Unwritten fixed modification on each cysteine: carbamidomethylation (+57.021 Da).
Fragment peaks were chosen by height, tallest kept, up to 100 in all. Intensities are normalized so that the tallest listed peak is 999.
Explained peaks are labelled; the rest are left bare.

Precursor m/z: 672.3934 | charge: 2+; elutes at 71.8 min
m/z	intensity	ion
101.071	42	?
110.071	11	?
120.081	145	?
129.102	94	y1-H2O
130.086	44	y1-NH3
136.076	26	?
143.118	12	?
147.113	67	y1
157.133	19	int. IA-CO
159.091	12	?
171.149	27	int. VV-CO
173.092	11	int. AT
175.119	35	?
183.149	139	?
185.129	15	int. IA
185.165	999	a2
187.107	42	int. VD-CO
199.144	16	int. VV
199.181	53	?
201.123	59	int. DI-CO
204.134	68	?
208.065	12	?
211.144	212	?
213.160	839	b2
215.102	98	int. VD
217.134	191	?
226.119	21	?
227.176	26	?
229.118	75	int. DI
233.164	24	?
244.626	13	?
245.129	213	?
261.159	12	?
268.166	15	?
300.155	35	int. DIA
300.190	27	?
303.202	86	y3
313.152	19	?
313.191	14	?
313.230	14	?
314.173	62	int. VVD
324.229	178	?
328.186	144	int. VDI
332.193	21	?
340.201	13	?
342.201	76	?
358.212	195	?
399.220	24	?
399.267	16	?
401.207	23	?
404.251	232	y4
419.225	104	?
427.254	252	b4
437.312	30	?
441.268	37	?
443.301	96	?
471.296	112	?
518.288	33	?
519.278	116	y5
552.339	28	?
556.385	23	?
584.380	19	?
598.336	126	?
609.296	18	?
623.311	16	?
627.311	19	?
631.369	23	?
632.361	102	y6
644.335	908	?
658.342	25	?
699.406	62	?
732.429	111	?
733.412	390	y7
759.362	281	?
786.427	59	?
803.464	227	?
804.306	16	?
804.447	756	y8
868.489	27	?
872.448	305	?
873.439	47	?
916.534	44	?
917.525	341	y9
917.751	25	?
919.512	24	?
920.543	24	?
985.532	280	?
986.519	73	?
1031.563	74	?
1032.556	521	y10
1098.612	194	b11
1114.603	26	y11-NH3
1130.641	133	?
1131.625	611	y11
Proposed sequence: LVVDIATLN[Deamidated]TGVK, probability 99%
PTMs: deamidation on N9; Molecular formula: C60H106N14O20; Calculated mass: 1342.7708 Da; Cleavages seen: 11 of 12; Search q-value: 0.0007

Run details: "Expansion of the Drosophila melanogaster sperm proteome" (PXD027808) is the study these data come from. Derived from Drosophila melanogaster. The sample: strain: w1118; material: sperm from seminal vesicles; time: 7 days old; medium: cornmeal medium. Proteolysis: trypsin. MS instrument: Q Exactive.